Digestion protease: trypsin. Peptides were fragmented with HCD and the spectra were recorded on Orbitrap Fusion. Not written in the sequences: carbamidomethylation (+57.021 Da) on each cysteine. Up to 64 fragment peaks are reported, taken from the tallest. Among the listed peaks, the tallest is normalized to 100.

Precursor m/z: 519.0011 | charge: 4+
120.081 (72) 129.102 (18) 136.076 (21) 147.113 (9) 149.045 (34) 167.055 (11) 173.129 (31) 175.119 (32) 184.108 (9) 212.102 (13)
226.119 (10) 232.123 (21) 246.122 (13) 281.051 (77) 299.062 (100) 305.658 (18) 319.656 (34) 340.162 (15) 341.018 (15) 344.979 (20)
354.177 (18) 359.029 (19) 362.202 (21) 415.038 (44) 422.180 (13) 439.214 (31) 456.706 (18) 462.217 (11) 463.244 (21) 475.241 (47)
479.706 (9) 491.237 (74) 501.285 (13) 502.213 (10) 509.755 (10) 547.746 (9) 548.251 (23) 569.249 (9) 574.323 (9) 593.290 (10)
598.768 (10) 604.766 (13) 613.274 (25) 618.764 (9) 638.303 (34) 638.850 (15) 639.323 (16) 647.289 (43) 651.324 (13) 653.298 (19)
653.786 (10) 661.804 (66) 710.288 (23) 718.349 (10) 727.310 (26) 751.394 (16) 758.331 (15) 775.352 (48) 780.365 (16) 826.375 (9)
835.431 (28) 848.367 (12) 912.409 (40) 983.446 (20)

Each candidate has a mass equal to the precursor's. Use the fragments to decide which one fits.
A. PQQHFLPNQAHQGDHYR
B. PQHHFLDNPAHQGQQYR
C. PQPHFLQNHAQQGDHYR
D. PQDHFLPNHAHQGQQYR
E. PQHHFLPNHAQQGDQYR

A, sequence PQQHFLPNQAHQGDHYR.

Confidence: very strong
Annotation:
120.081,Imm-F
136.076,Imm-Y
175.119,y1+
184.108,int. PN-CO
212.102,int. PN
226.119,b2+
246.122,b4++
319.656,b5++
340.162,int. PNQ
354.177,b3+
456.706,y7++
463.244,a4+
475.241,y3+
491.237,b4+
547.746,y9-NH3++
604.766,y10-NH3++
613.274,y10++
638.303,b5+
647.289,y5+
653.298,y11-NH3++
661.804,y11++
718.349,y12++
751.394,b6+
758.331,y6-NH3+
775.352,y6+
912.409,y7+
983.446,y8+